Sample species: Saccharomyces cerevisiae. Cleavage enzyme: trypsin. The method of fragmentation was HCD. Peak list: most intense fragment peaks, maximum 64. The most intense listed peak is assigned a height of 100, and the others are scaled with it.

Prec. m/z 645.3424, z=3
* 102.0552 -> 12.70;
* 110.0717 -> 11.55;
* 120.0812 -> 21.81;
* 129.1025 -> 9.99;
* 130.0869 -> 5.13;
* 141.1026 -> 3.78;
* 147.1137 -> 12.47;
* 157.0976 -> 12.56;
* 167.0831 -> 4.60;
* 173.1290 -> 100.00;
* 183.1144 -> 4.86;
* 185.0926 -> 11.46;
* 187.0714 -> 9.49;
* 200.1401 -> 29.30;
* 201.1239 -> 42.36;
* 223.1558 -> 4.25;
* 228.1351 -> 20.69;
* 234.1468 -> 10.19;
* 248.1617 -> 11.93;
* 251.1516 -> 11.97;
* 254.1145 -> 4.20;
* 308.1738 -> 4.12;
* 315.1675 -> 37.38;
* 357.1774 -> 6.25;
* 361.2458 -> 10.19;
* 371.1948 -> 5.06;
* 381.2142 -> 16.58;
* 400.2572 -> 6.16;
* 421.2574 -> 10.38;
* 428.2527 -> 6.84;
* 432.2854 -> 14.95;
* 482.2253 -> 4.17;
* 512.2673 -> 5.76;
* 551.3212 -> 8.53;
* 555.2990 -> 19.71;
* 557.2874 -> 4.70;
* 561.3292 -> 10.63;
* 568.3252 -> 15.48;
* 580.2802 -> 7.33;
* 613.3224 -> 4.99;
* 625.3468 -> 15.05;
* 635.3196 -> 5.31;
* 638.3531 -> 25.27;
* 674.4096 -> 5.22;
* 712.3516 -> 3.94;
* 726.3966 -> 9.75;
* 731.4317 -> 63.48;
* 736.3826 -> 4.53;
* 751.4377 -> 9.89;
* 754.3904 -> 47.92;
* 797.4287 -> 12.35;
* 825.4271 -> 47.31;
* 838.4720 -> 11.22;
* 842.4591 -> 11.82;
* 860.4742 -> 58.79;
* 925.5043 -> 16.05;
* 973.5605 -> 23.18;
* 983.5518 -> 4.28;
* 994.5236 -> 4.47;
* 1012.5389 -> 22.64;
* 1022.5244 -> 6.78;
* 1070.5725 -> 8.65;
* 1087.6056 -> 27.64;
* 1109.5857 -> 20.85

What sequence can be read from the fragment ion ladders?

In neutral form, the 3+ precursor at m/z 645.3424 has a mass of 1933.005 Da.

y fragments, read from the C-terminus, starting with one water and one proton (19.018):
y1 147.1137: +128.0959 = K
y2 234.1468: +87.0331 = S
y3 381.2142: +147.0674 = F
y5 551.3212: +170.1070 = a gap consistent with A + V, or G + L/I
y6 638.3531: +87.0319 = S
y7 751.4377: +113.0846 = L/I
y8 838.4720: +87.0343 = S
y9 925.5043: +87.0323 = S
y10 1012.5389: +87.0346 = S
y11 1109.5857: +97.0468 = P
Last y ion to MH+: 824.43 = a gap, left open

b ladder, starting at 1.007 for a proton, read from the N-terminus:
b2 251.1516: +250.1443 = a gap consistent with H + L/I
b3 308.1738: +57.0222 = G
b4 421.2574: +113.0836 = L/I
b5 568.3252: +147.0678 = F
b6 625.3468: +57.0216 = G
b7 754.3904: +129.0436 = E
b8 825.4271: +71.0367 = A

That gives [gap 250.1443]GLFGEAPSSSLS[gap 170.1070]FSK; these steps do not settle the rest. L = Leu or Ile.

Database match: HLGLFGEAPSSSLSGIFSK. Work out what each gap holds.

- HL: calculated 250.143, observed 250.1443
- GI: calculated 170.106, observed 170.1070
Whole peptide: calculated 1932.995 Da, measured 1933.005.

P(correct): 0.99
Assignments: imm. E at 102.0552 | imm. H at 110.0717 | imm. F at 120.0812 | y1-18 at 129.1025 | y1-17 at 130.0869 | y1 at 147.1137 | a2 at 223.1558 | y2 at 234.1468 | b2 at 251.1516 | b3 at 308.1738 | y3 at 381.2142 | b4 at 421.2574 | y5 at 551.3212 | y11^2+ at 555.2990 | b5 at 568.3252 | b6 at 625.3468 | y6 at 638.3531 | a7 at 726.3966 | b7-18 at 736.3826 | y7 at 751.4377 | b7 at 754.3904 | a8 at 797.4287 | b8 at 825.4271 | y8 at 838.4720 | y9 at 925.5043 | y10-18 at 994.5236 | y10 at 1012.5389 | y11 at 1109.5857